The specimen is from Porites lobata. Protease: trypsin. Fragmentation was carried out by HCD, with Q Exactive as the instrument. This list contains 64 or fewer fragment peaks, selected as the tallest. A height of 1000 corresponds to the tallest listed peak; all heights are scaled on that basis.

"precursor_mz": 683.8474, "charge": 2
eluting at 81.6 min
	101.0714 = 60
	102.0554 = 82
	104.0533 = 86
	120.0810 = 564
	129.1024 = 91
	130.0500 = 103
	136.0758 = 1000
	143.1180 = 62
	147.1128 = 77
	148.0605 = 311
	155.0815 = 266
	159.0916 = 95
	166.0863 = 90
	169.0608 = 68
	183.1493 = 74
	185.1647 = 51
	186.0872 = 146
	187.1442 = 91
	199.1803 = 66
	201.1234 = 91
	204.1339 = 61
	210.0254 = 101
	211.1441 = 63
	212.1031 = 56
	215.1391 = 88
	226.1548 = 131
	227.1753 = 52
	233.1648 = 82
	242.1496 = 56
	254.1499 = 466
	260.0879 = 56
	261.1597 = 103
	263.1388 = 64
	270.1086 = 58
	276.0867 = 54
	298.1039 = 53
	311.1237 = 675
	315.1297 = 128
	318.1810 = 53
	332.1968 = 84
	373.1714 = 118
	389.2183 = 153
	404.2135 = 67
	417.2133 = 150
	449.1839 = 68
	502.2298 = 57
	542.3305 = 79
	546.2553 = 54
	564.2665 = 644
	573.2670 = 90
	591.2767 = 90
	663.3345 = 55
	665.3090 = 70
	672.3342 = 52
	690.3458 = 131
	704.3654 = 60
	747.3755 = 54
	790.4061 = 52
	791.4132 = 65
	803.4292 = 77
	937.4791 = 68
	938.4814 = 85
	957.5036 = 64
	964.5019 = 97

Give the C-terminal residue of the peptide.
Glutamate, i.e. E.

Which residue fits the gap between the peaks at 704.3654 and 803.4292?
With a residue mass of 99.0684, valine (V) matches the gap of 99.0638.

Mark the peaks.
148.0605 -> y1 +E, 311.1237 -> y2 +Y, 564.2665 -> y5 +PGV, 663.3345 -> y6 +V, 201.1234 -> b2 +LS, 373.1714 -> b4 +GD, 704.3654 -> b7 +LFA, 803.4292 -> b8 +V, 957.5036 -> b10 +PG, 130.0500 -> y1-H2O, 546.2553 -> y5-H2O, 155.0815 -> internal PG, 233.1648 -> internal LF-CO, 254.1499 -> internal VPG, 260.0879 -> internal SGD, 261.1597 -> internal LF, 263.1388 -> internal VY, 318.1810 -> internal FAV, 332.1968 -> internal LFA, 417.2133 -> internal PGVY, 102.0554 -> imm E, 120.0810 -> imm F, 136.0758 -> imm Y

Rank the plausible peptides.
LSGDLFAVPGVYE
Assignment confidence: almost certain

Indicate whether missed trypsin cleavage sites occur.
Missed cleavages: none.

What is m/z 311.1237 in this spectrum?
That peak, m/z 311.1237, is y2: the last 2 residues (YE), charge 1+.

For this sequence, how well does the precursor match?
Expected m/z 683.8481; deviation -1.0 ppm.

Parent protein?
Sushi, von Willebrand factor type A, EGF and pentraxin domain-containing protein 1 (PLOB_00031177, A0ABN8MTQ9), residues 756 to 768.